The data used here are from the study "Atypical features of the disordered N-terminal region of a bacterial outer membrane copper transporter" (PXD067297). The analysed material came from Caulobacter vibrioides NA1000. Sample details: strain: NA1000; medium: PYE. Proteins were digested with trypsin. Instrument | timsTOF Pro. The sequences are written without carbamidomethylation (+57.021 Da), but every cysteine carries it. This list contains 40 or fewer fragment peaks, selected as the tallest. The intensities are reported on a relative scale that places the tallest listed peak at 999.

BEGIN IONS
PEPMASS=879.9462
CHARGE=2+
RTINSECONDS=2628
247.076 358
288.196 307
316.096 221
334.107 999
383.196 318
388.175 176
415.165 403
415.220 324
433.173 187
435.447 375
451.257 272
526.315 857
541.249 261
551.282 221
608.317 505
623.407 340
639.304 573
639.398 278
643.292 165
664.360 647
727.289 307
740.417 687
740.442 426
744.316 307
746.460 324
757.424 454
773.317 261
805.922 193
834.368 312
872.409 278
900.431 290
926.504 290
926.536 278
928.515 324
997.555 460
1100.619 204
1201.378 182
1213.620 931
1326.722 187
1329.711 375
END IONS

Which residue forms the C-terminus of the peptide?
Arginine, symbol R.

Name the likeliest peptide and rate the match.
MDSVIDTAWTIHTLR, 99%

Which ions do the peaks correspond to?
  334.107 b3
  1213.620 y10
  526.315 y4
  997.555 y8
  740.442 y6
  415.165 b4-H2O
  247.076 b2
  415.220 DSVI internal
  744.316 b7-H2O
  639.398 y5
  926.536 y7
  316.096 b3-H2O
  805.922 y14-NH3^2+
  433.173 b4
  1326.722 y11

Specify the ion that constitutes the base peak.
At m/z 334.107 the ion is b3, which denotes the first 3 residues (MDS), charge 1+.

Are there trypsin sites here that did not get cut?
Missed sites: 0.